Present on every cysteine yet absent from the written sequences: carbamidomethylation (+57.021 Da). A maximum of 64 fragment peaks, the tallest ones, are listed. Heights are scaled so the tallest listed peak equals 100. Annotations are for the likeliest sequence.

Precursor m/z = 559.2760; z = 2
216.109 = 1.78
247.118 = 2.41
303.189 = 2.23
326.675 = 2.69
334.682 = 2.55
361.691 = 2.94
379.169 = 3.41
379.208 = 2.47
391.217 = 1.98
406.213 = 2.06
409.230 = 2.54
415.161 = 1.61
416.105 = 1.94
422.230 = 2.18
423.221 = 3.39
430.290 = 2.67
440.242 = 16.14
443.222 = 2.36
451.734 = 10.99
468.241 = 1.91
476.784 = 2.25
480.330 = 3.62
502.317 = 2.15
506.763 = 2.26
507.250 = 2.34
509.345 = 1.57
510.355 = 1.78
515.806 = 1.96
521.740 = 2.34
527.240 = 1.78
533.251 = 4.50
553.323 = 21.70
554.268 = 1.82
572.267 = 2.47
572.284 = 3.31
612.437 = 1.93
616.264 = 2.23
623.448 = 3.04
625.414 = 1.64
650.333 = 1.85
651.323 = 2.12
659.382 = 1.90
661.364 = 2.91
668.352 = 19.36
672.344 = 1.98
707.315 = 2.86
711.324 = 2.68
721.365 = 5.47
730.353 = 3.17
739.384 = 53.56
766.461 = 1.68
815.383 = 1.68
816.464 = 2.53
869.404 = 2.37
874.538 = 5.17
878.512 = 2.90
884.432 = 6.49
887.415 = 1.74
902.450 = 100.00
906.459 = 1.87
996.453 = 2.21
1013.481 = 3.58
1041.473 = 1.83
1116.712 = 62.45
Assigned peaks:
* 440.242 = y3
* 553.323 = y4
* 668.352 = y5
* 334.682 = y5++
* 739.384 = y6
* 902.450 = y7
* 451.734 = y7++
* 379.169 = b3
* 815.383 = b7
* 422.230 = y3-H2O
* 423.221 = y3-NH3
* 650.333 = y5-H2O
* 651.323 = y5-NH3
* 721.365 = y6-H2O
* 361.691 = y6-NH3++
* 884.432 = y7-H2O
* 443.222 = y7-NH3++
* 1013.481 = y8-NH3
* 506.763 = y8-H2O++
* 507.250 = y8-NH3++
Top hit: SQYADLHQR, probability 0.99
Formula: C47H72N16O16
Precursor mass error: +5.6 ppm
Intensity explained: 62%
Bond coverage: 6 of 8
Residues whose order the peaks leave open: S1-Q2, Q8-R9

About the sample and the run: Conditions of this sample: organism: Vibrio parahaemolyticus; strain: RIMD2210633. Enzyme used for proteolysis: trypsin.